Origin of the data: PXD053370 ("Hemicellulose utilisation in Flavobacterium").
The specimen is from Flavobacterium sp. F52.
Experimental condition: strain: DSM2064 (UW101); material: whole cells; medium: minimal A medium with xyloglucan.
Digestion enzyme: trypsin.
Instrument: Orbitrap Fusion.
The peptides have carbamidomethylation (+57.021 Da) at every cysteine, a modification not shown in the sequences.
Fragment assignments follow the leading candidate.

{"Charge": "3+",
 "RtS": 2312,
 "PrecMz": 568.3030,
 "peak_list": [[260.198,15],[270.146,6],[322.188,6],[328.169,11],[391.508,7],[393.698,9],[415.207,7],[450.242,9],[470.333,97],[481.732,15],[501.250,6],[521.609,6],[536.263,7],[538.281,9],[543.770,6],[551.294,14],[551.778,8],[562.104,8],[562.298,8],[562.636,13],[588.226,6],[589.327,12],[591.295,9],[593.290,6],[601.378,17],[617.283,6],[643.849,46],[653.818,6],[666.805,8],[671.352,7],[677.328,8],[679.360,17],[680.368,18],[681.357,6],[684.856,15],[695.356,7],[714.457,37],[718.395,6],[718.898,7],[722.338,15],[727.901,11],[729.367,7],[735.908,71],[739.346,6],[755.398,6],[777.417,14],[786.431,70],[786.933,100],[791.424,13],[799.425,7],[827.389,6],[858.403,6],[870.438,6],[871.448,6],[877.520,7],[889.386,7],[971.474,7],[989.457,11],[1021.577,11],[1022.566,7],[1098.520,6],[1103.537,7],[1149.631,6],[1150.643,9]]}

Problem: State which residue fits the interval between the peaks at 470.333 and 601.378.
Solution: Measured gap 131.045 versus residue mass 131.040: a match to methionine (M).

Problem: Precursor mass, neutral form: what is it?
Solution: By the relation M = (m/z − 1.00728) × 3, M is 1701.887 Da.

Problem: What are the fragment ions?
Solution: {"260.20": "y(2)", "470.33": "y(4)", "601.38": "y(5)", "714.46": "y(6)", "877.52": "y(7)", "1021.58": "y(9)", "1149.63": "y(10)", "643.85": "y(11)²⁺", "679.36": "y(12)²⁺", "735.91": "y(13)²⁺", "786.43": "y(14)²⁺", "739.35": "b(7)", "989.46": "b(9)", "551.78": "b(10)²⁺", "617.28": "b(11)²⁺", "777.42": "y(14)-H2O²⁺", "328.17": "b(3)-H2O", "536.26": "b(5)-H2O", "722.34": "b(7)-NH3", "562.30": "prec-H2O³⁺", "562.64": "prec-NH3³⁺", "322.19": "internal LAH", "450.24": "internal LAHQ", "786.93": "y(14)²⁺ 13C"}

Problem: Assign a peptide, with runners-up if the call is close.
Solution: MTLAHQGSYLMPLLK
How sure: near certain, 99%